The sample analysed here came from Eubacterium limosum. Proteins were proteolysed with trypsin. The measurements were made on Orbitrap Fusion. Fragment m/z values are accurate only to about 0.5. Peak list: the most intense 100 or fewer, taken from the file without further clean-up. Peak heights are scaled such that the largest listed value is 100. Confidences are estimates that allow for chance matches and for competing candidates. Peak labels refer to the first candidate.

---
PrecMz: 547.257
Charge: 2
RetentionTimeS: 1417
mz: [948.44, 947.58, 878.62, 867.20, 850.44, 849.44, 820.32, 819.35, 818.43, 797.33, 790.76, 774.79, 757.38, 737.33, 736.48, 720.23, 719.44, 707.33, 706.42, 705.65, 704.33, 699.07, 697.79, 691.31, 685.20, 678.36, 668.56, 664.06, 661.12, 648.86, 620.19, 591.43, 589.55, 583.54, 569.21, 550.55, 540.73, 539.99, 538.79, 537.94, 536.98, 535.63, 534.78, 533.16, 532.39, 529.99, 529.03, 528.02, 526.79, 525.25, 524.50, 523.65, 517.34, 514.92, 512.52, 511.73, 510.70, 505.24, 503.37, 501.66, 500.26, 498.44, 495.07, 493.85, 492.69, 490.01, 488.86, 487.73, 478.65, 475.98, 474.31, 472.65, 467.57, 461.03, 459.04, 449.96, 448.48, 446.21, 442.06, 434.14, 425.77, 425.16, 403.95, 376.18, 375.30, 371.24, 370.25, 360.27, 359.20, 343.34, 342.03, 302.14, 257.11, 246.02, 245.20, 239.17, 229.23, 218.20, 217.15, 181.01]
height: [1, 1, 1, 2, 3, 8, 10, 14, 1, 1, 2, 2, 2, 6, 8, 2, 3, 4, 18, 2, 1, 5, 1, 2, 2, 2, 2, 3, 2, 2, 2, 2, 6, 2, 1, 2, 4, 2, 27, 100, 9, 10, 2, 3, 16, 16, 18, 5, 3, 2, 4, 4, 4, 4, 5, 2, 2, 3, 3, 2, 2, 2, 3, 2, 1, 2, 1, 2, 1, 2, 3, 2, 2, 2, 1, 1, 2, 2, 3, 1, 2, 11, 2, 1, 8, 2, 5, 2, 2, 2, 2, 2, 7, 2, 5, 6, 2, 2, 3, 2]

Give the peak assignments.
y3 +VEK	375.30
y4 +V	474.31
y5 +D	589.55
y6 +M(+15.99)	736.48
y7 +I	849.44
b2 +DE	245.20
b4 +IM(+15.99)	505.24
a2	217.15
precursor-H2O++	537.94
y3 isotope	376.18
y7 isotope	850.44

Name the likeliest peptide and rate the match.
DEIM(+15.99)DVVEK [near certain, 99%]

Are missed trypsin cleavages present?
No, none.

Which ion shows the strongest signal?
Peak m/z 537.94 -> precursor-H2O++: the whole peptide after loss of water.